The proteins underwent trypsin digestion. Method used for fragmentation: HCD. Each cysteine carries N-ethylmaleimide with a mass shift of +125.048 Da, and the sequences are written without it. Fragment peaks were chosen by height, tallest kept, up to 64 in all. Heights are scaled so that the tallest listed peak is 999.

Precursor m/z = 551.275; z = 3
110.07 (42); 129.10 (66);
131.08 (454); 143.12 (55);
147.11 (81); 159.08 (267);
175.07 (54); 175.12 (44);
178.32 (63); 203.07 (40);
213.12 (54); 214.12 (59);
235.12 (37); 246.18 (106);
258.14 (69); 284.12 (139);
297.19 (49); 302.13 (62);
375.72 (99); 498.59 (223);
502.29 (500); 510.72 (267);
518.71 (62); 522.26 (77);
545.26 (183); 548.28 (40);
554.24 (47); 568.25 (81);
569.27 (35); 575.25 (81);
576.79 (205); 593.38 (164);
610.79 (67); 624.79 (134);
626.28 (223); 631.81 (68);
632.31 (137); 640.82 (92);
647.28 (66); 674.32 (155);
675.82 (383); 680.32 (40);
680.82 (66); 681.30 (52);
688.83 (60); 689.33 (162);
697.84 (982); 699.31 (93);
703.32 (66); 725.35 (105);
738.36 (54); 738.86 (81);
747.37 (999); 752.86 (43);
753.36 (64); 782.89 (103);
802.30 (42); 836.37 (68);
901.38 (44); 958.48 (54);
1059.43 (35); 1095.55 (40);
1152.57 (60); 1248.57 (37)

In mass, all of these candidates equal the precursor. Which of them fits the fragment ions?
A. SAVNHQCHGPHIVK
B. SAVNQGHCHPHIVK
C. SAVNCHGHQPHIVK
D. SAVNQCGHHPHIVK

(B)

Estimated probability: 0.99
Annotation: 747.37 [y12²⁺], 697.84 [y11²⁺], 131.08 [a2], 159.08 [b2], 498.59 [y12³⁺], 576.79 [y9²⁺], 593.38 [y5], 689.33 [y11-NH3²⁺], 632.31 [y10-NH3²⁺], 246.18 [y2], 782.89 [y13²⁺], 640.82 [y10²⁺], 738.86 [y12-NH3²⁺], 147.11 [y1], 522.26 [y13³⁺], 258.14 [b3], 129.10 [y1-H2O], 647.28 [b11²⁺], 753.36 [b13²⁺], 1152.57 [y9], 214.12 [int(VN)], 958.48 [y7], 297.19 [y5²⁺], 110.07 [imm(H)], 548.28 [y8²⁺], 1095.55 [y8], 235.12 [int(HP)], 1059.43 [b9]